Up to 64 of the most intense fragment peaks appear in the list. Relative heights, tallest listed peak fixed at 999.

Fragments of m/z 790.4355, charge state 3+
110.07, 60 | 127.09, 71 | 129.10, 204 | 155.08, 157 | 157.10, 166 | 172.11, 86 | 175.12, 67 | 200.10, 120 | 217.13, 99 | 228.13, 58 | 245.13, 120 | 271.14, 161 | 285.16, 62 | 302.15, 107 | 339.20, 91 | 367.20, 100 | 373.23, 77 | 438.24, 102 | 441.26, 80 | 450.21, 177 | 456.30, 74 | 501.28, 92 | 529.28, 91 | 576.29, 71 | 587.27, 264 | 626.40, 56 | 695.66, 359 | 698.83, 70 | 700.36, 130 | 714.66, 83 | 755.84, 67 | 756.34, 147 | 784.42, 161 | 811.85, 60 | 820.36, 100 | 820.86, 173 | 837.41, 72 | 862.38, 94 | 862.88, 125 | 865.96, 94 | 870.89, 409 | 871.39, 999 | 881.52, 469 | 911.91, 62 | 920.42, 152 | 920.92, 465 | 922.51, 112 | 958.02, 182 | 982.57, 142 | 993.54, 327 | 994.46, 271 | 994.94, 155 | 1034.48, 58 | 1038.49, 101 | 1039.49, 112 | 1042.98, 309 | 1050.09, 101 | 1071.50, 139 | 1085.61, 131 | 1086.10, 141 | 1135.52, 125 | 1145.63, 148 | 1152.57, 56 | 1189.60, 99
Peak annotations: 172.11 a2 | 175.12 y1 | 200.10 b2 | 271.14 b3 | 339.20 int(AGLP) | 367.20 b4-17 | 438.24 b5-17 | 441.26 y9(2+) | 626.40 y6 | 865.96 y17(2+) | 881.52 y9 | 922.51 y18(2+) | 958.02 y19(2+) | 982.57 y10 | 993.54 y20(2+) | 1050.09 y21(2+) | 1145.63 y11
Candidates: {"QAAIAALNNGATKYTPSAGLPALR": "99%"}
Modified residues: none; Precursor error: -0.7 ppm; Intensity explained: 25%; Backbone bonds with an ion: 11 of 23; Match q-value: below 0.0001; Protein match: Aminotransferase (Amuc_1589, B2ULM2); Protein positions: 51-74; Organism: Akkermansia muciniphila; Observed mass: 2368.285 Da
Probably co-isolated: VGAGPFVTEDEDISNHLHSMGR, charge 3, m/z 790.04; its peaks: 157.10 b2 | 228.13 b3 | 285.16 b4 | 450.21 y4 | 529.28 b6 | 587.27 y5 | 700.36 y6 | 837.41 y7 | 1038.49 y9

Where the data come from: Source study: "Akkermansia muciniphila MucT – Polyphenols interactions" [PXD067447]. Species: Akkermansia muciniphila ATCC BAA-835. The sample: strain: MucT (ATCC BAA-835); material: cells; medium: basal medium; treatment: vehicle control; time: 12 h. The proteins underwent trypsin digestion. The spectra come from Orbitrap Exploris 480, and fragmentation was by HCD.